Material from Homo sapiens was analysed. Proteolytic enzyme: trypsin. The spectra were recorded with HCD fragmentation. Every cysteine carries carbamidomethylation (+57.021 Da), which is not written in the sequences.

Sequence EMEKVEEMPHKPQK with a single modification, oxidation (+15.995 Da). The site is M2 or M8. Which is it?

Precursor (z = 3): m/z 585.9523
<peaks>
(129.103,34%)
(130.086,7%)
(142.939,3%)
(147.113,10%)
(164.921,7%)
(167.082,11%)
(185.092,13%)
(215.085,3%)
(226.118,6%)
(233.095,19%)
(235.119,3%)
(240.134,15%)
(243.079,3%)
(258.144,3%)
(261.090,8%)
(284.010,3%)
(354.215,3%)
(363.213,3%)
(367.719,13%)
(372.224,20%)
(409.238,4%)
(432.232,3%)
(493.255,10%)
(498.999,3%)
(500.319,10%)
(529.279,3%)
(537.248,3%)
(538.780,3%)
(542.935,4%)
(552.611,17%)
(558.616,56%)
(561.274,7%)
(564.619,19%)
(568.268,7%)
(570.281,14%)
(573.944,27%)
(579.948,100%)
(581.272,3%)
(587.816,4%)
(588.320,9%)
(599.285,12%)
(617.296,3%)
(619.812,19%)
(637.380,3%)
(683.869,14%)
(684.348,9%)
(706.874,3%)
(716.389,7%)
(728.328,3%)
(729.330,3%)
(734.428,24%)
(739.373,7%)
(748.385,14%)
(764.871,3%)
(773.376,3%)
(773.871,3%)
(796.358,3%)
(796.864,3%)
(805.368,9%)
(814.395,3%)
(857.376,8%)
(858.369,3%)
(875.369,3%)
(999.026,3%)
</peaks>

Putting the modification on M8 matches y(10)^2+ at 619.812, y(11)^2+ at 683.869 and y(12)^2+ at 748.385; putting it on M2 does not. M8 carries the modification: EMEKVEEM(+15.99)PHKPQK.

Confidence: very high
Peak labels:
ion	m/z
y(1)-H2O	129.103
y(1)-NH3	130.086
y(1)	147.113
PQ internal	226.118
a(2)	233.095
PH internal	235.119
b(2)-H2O	243.079
y(2)-NH3	258.144
b(2)	261.090
y(3)-H2O	354.215
PHK internal	363.213
y(6)^2+	367.719
y(3)	372.224
y(4)	500.319
y(13)^3+	542.935
y(9)-H2O^2+	561.274
precursor-CH4SO^3+	564.619
y(9)^2+	570.281
precursor-H2O^3+	579.948
y(10)-CH4SO^2+	587.816
b(5)-H2O	599.285
b(5)	617.296
y(10)^2+	619.812
y(5)	637.380
y(11)^2+	683.869
b(6)-H2O	728.328
y(6)	734.428
y(12)-H2O^2+	739.373
y(12)^2+	748.385
b(13)-H2O^2+	796.358
b(13)-NH3^2+	796.864
b(13)^2+	805.368
b(7)-H2O	857.376
b(7)-NH3	858.369
b(7)	875.369